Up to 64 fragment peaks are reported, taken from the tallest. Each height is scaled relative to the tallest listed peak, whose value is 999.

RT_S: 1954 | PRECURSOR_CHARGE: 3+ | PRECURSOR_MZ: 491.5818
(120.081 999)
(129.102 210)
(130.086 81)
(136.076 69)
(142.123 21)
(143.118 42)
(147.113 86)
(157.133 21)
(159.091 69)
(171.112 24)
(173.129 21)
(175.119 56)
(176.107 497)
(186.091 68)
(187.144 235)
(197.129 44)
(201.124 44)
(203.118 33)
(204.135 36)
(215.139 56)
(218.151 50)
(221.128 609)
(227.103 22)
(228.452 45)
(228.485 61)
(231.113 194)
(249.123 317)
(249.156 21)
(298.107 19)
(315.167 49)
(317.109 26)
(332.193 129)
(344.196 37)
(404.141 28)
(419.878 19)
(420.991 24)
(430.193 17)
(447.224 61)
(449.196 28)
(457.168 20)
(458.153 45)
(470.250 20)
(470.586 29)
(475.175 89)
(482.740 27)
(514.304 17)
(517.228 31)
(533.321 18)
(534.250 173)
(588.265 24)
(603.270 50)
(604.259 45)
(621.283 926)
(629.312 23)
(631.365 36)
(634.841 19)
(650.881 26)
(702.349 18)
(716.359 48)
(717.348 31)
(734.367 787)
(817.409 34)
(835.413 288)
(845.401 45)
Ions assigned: 147.113 [y1]; 204.135 [y2]; 631.365 [y7]; 634.841 [y12^2+]; 129.102 [y1-H2O]; 130.086 [y1-NH3]; 470.250 [precursor-CH4SO^3+]; 159.091 [Imm-W]; 470.586 [precursor-CH4SO^3+ iso1]
Ranked matches: {"M[Oxidation]GWKEGHGLGSLGK": "65%", "PKERGEEIDTGGGK": "5%"}
More than one peptide fits the precursor and some of the fragments.
Measured neutral mass: 1471.724 Da

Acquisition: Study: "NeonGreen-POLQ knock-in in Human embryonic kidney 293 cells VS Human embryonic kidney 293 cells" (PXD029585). The specimen is from Homo sapiens. The sample: strain: HEK-293T; material: nuclear extract; extract: mNeonGreen-Trap immunoprecipitation. The peptides result from digestion with trypsin. MS instrument: Orbitrap Exploris 480 | fragmentation: HCD.